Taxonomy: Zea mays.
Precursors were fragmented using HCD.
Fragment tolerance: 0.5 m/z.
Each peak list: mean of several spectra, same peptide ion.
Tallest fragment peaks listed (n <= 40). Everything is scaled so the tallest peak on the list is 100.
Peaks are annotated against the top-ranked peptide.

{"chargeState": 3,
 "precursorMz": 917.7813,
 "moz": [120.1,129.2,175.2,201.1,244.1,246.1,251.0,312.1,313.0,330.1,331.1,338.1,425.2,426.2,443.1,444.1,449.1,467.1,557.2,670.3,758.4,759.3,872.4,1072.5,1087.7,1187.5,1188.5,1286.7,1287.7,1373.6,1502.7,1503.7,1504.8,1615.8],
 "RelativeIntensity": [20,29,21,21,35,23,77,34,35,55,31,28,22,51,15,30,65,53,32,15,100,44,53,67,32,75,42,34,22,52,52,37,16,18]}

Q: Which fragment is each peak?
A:
120.1 imm. F
175.2 y1
246.1 y2
251.0 b2
338.1 b3
449.1 b4-H2O
467.1 b4
758.4 y6
759.3 y6 isotope
872.4 y7
1072.5 y9
1187.5 y10
1188.5 y10 isotope
1286.7 y11
1287.7 y11 isotope
1373.6 y12
1502.7 y13
1503.7 y13 isotope
1615.8 y14

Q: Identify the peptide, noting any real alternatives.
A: SYSEIINESLIESVDSLNPFMHAR
Confidence: very high
Close rivals: nothing close

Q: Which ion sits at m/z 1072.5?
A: The identity of the m/z 1072.5 peak is y9: the last 9 residues (SLNPFMHAR), charge 1+.

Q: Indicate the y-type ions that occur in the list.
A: y1, y2, y6, y7, y9, y10, y11, y12, y13 and y14.